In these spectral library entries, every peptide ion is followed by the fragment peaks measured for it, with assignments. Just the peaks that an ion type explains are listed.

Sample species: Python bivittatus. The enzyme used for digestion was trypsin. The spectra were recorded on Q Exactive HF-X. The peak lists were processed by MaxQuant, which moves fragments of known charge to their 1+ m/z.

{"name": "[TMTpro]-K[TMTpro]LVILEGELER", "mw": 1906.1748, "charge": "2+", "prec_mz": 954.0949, "mz": [175.119,305.214,417.245,603.309,732.351,737.516,845.435,850.600,949.669,958.519,1057.589,1062.752,1170.672,1175.836,1304.879,1490.941,1604.033,1733.067,1907.179], "intensity": [7,2,3,8,1,4,2,2,4,2,2,3,4,3,3,4,1,1,100], "ann": ["y1","tag ion","y3","y5","y6","b1","y7","b2","b3","y8","y9","b4","y10","b5","b6","b8","b9","b10","precursor"]}
Match confidence: high, 99%

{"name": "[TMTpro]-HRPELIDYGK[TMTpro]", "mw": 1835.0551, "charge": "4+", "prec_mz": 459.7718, "mz": [110.072,136.076,226.163,227.102,305.214,340.189,451.320,508.341,581.348,598.374,671.404,796.474,807.442,824.469,909.558,920.525,937.553,1022.642,1050.638,1165.664], "intensity": [26,100,10,2,20,2,31,61,4,4,4,7,7,49,21,3,36,10,10,89], "ann": ["Imm-H","Imm-Y","y1^2","internal PE","tag ion","internal PEL","y1","y2","b2-NH3","b2","y3","a4","b4-NH3","b4","a5","b5-NH3","b5","a6","b6","b7"]}
Match confidence: high, 99%

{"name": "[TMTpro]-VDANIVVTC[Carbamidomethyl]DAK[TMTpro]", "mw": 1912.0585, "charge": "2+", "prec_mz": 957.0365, "mz": [305.214,376.288,404.283,451.320,519.310,522.357,590.347,637.384,676.395,704.390,789.479,797.415,817.474,898.462,916.542,948.033,997.530,1015.611,1096.599,1116.660,1209.685,1323.727,1391.717,1394.763,1462.754,1509.791,1913.067], "intensity": [17,10,25,24,34,39,12,11,4,38,11,15,42,37,41,4,28,25,20,5,5,5,11,9,4,7,100], "ann": ["tag ion","a1","b1","y1","b2","y2","b3","y3","a4","b4","a5","y4","b5","y5","b6","precursor-H2O^2","y6","b7","y7","b8","y8","y9","b10","y10","b11","y11","precursor"]}
Match confidence: high, 99%

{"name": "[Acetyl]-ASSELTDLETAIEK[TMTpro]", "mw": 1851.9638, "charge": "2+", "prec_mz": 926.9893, "mz": [199.071,201.087,217.082,270.108,286.103,288.119,304.113,305.214,330.166,399.151,417.161,451.320,530.245,562.352,580.362,613.283,631.293,693.446,728.308,746.316,764.483,859.404,865.531,976.565,994.574,1107.658,1222.685,1323.732], "intensity": [18,9,9,36,12,12,8,14,11,86,83,88,57,12,100,33,32,81,19,10,42,9,58,10,36,12,13,12], "ann": ["internal SE-H2O","b2","internal SE","b3-H2O","internal SSE-H2O","b3","internal SSE","tag ion","internal SEL","b4-H2O","b4","y1","b5","y2-H2O","y2","b6-H2O","b6","y3","b7-H2O","b7","y4","b8","y5","y6-H2O","y6","y7","y8","y9"]}
Match confidence: high, 99%